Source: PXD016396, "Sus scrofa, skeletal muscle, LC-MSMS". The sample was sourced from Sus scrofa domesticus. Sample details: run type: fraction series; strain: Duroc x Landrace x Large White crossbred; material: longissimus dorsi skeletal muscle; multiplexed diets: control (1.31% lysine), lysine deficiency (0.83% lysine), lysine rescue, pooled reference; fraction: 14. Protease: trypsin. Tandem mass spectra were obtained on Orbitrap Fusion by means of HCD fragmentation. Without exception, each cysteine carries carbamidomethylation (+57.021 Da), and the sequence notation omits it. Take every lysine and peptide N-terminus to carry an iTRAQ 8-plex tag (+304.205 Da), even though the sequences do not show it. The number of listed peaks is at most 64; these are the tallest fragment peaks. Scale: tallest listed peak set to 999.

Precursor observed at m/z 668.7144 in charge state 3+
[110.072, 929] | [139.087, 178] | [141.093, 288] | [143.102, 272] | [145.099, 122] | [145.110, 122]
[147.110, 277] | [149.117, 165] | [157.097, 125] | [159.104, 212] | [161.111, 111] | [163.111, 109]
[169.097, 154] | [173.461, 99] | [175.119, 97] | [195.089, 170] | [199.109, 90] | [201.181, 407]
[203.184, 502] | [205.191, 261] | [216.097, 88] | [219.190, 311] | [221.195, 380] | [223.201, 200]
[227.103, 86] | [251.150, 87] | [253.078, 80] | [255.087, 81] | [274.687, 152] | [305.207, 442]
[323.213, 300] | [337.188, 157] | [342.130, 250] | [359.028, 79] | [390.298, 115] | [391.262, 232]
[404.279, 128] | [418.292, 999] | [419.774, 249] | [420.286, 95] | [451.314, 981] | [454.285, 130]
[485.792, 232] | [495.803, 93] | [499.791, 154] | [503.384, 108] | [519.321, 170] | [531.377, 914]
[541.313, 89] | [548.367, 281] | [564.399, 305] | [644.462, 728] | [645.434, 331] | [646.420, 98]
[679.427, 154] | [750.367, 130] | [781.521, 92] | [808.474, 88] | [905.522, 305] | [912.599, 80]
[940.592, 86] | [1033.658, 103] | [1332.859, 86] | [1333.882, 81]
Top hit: LIIHGCTPEDIK
Conf.: 0.99
Calculated mass: 2003.1335 Da | Precursor mass error: -6.0 ppm | Neutral mass: 2003.121 Da | Residues whose order the peaks leave open: none
Annotation: immonium H = 110.07, internal HG = 195.09, internal TP = 199.11, internal PE = 227.10, internal IH = 251.15, internal PED = 342.13, a1 = 390.30, b4 2+ = 391.26, b1 = 418.29, b5 2+ = 419.77, y1 = 451.31, b6 2+ = 499.79, a2 = 503.38, b2 = 531.38, b7-H2O 2+ = 541.31, y2 = 564.40, b3 = 644.46, y3 = 679.43, b4 = 781.52, y4 = 808.47, y5 = 905.52